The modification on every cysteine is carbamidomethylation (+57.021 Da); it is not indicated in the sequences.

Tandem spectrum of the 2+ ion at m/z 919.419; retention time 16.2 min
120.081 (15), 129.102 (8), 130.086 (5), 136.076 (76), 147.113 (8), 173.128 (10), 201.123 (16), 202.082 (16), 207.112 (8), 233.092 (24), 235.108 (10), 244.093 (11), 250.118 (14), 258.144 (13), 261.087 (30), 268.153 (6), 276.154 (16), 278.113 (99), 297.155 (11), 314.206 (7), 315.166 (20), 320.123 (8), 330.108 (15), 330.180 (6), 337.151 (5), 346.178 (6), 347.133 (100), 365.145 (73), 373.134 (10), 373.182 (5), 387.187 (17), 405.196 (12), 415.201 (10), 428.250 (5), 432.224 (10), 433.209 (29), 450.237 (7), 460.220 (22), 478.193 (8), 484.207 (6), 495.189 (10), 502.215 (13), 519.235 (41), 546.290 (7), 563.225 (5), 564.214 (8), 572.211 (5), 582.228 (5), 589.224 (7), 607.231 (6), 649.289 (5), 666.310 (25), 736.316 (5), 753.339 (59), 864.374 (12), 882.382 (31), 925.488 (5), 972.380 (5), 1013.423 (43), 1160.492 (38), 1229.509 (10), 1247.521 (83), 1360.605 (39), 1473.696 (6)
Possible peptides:
- YNSLLSFMESFNEEK	very strong, 99%
Elemental formula: C82H120N18O28S
Calculated mass: 1836.8240 Da
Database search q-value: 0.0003
Observed mass: 1836.823 Da
Residues the ladder does not order: Y1-N2
Ion assignments: 347.133 [b3-H2O]; 278.113 [b2]; 1247.521 [y10]; 136.076 [imm(Y)]; 365.145 [b3]; 753.339 [y6]; 1013.423 [y8]; 519.235 [y4]; 1360.605 [y11]; 1160.492 [y9]; 882.382 [y7]; 261.087 [b2-NH3]; 666.310 [y5]; 460.220 [b4-H2O]; 315.166 [internal NSL]; 387.187 [y3-H2O]; 201.123 [internal SL]; 276.154 [y2]; 202.082 [internal NS]; 120.081 [imm(F)]; 250.118 [a2]; 502.215 [y4-NH3]; 258.144 [y2-H2O]; 864.374 [y7-H2O]; 405.196 [y3]; 297.155 [internal NSL-H2O]; 244.093 [internal NE]; 495.189 [internal SFME]; 1229.509 [y10-H2O]; 373.134 [internal NEE]; 173.128 [internal SL-CO]; 235.108 [internal SF]; 207.112 [internal SF-CO]; 129.102 [y1-H2O]; 147.113 [y1]; 478.193 [internal ESFN]; 314.206 [internal SLL]; 1473.696 [y12]; 428.250 [internal NSLL]; 736.316 [y6-NH3]; 337.151 [a3]; 130.086 [y1-NH3]

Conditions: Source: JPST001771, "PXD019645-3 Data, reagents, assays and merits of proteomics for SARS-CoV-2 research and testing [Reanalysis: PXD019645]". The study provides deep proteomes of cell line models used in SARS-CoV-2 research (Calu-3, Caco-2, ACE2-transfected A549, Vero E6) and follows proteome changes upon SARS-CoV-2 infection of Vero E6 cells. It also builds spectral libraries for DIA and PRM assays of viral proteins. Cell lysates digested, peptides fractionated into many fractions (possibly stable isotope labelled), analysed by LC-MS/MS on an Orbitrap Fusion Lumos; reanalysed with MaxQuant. Sample conditions: material: cells. Protease used: trypsin. Instrument of acquisition: Orbitrap Fusion Lumos.